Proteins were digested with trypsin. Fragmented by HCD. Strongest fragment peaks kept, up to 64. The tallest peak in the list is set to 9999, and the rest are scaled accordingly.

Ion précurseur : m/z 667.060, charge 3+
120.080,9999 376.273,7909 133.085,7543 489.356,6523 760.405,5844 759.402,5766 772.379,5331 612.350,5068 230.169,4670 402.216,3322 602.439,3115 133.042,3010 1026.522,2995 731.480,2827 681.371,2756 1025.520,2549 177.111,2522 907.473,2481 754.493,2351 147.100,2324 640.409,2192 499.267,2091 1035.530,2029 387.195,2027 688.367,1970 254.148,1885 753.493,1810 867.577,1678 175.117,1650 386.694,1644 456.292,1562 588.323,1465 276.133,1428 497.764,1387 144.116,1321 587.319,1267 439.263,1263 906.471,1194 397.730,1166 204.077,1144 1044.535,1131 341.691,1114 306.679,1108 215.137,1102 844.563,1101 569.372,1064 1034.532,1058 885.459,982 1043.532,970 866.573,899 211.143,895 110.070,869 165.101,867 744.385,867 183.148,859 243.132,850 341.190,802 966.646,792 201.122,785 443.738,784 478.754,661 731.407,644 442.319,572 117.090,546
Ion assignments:
175.117 → y1
456.292 → y4
569.372 → y5
640.409 → y6
753.493 → y7
866.573 → y8
587.319 → b3
688.367 → b4
759.402 → b5
906.471 → b6
1034.532 → b7
439.263 → y4-NH3
731.407 → a5
120.080 → F immonium
230.169 → whole tag
Interpretation: [TMT6plex]-LEDTAFQVLLALPLAR (prob. 0.99)
Modifications: a TMT 6/10/11-plex tag on the N-terminus; Molecular formula: C90[13C]4H156N21[15N]O25; Calculated mass: 1998.1717 Da; Explained intensity: 26%; Cleavages seen: 11 of 15; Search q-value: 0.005; Precursor neutral mass: 1998.158 Da; Order not fixed by the main ion series: L1-D3, P13-A15